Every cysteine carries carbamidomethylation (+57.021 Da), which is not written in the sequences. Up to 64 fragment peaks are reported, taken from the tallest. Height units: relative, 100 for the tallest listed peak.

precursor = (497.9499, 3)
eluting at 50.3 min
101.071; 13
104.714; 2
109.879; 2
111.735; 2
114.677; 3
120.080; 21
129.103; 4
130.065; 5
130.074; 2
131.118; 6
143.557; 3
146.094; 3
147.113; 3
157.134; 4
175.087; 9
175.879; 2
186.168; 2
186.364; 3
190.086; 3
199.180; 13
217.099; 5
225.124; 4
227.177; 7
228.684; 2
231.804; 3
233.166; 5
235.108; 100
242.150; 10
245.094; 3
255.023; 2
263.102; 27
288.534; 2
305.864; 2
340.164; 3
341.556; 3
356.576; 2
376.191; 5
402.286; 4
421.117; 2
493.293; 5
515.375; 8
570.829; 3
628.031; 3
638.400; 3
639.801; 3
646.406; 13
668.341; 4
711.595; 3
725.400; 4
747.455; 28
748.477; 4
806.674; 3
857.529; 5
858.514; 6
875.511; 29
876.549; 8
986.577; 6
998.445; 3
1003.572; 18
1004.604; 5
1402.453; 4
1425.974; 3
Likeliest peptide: DFLLQQTMLRVK (99%)
Mods: none
Precursor mass error: -0.0 ppm
Order taken from the database: D1-F2, R10-V11
Assigned peaks:
imm(Q) 101.07
imm(F) 120.08
y1-18 129.10
y1 147.11
int. LL-28 199.18
int. LL 227.18
a2 235.11
int. LQ 242.15
b2-18 245.09
b2 263.10
b3 376.19
y3 402.29
y8-18(2+) 493.29
y4 515.38
y5 646.41
y6 747.46
y7 875.51
y8 1003.57

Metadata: Sampled organism(s): Homo sapiens. Protease used: trypsin. How were the ions fragmented? By HCD.